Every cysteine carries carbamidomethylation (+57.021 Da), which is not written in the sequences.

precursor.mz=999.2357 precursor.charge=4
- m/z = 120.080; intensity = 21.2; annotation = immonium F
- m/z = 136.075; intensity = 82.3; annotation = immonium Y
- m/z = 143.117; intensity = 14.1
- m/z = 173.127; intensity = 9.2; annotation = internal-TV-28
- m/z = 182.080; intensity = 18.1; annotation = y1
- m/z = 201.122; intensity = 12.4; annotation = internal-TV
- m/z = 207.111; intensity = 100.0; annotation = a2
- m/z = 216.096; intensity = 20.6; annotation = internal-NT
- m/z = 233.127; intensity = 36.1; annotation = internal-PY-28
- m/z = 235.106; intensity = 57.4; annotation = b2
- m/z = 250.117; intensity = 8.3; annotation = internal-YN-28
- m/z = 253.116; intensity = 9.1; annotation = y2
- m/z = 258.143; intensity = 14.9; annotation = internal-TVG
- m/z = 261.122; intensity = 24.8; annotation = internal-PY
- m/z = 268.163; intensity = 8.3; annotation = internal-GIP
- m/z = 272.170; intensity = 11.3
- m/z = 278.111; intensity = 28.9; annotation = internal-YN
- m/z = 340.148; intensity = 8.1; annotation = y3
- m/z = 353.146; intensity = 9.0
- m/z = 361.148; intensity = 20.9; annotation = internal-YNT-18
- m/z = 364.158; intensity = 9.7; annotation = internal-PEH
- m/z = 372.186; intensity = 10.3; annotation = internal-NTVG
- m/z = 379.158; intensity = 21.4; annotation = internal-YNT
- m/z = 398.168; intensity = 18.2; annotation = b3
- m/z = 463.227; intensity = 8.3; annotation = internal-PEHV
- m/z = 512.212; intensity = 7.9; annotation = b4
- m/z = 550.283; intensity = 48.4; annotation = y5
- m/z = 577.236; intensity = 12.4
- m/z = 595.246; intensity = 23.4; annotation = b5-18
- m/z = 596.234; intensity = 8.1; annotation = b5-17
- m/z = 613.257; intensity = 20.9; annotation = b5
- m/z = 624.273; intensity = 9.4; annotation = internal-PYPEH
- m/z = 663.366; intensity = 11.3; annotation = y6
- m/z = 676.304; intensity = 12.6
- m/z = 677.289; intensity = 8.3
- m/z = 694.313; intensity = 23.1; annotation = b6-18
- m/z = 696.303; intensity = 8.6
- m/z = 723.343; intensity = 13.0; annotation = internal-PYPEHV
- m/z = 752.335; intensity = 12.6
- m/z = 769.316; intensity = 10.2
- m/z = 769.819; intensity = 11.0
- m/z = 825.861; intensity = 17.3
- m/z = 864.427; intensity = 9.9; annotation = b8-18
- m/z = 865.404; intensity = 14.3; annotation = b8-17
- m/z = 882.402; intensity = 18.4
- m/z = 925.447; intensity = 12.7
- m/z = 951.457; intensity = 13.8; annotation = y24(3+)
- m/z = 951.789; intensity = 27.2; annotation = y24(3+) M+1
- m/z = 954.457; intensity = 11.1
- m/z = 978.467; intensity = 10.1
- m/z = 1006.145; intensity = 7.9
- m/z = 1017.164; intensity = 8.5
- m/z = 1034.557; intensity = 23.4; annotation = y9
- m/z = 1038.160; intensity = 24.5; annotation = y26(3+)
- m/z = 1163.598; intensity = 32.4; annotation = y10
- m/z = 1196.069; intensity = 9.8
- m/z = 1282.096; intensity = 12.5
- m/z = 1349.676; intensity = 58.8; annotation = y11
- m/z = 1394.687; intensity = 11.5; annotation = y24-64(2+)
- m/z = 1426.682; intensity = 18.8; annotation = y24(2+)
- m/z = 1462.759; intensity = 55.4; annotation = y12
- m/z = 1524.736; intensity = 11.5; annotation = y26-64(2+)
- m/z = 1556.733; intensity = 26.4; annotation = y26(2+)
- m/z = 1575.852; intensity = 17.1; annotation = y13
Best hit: SFYNTVGIPYPEHVGM[Oxidation]SEEQHLLWETNRLPLSAY
Confidence: strong, 90%
PTMs: oxidation on M16 | Elemental formula: C182H265N45O55S | Calculated mass: 3992.9043 Da | Matched intensity: 83% | Bonds covered: 16 of 33 | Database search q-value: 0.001 | Source protein: Dolichyl-diphosphooligosaccharide--protein glycosyltransferase subunit 1 (OST1, P41543) | Protein's organism: Saccharomyces cerevisiae | Termini: one end was not made by the enzyme | Order not shown by the fragments: S1-F2, V6-I8, P9-Y10, P11-H21, T26-R28, P30-L31

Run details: The biological source of the sample is Saccharomyces cerevisiae. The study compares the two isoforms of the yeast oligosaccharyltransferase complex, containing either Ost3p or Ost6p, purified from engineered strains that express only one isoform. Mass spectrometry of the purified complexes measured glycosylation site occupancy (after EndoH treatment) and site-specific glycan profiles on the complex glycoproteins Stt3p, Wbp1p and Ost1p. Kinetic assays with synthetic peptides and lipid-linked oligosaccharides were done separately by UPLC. The sample: strain: BY4742 derivative; material: purified oligosaccharyltransferase complex; genotype: OST3 complex only (ost6 deletion, OST3 overexpression, OST4-1D4 tag); extract: tryptic peptides, EndoH deglycosylated. Enzyme: trypsin. Mass spectrometer: Q Exactive. Fragmentation method: HCD.